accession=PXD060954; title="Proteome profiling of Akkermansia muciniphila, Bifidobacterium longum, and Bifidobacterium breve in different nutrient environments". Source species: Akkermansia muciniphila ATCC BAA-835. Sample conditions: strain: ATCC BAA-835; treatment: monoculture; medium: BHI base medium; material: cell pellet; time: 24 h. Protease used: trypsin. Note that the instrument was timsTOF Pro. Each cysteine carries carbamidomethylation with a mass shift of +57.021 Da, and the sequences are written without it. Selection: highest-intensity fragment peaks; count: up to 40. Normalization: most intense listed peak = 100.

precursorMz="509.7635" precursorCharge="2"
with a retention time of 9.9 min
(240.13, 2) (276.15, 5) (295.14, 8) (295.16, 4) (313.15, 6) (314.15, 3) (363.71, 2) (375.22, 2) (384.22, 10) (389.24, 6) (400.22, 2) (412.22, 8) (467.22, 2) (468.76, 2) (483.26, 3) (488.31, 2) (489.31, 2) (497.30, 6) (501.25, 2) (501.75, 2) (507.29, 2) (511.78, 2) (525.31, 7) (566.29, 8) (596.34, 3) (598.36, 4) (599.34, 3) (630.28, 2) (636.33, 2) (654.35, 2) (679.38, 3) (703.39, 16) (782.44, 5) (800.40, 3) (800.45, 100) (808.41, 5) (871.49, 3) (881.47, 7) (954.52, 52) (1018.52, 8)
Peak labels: 276.15 = y2, 389.24 = y3, 488.31 = y4, 703.39 = y6, 800.45 = y7, 871.49 = y8, 630.28 = b6, 598.36 = y5-H2O, 599.34 = y5-NH3, 782.44 = y7-H2O, 566.29 = b6-CH4SO, 679.38 = b7-CH4SO, 808.41 = b8-CH4SO, 501.25 = prec-NH3 2+, 1018.52 = prec, 412.22 = int PSQV, 501.75 = prec-NH3 2+ M+1
Matches:
1. M[+15.9949]APSQVLEK [99%]
Formula: C43H75N11O15S
Monoisotopic mass: 1017.5165 Da
Matched intensity: 58%
Bond coverage: 6 of 8
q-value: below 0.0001
From protein: Ribosome-binding factor A (rbfA, B2UQQ2)
Protein positions: 55-63
Species: Akkermansia muciniphila
Order not shown by the fragments: S4-Q5, E8-K9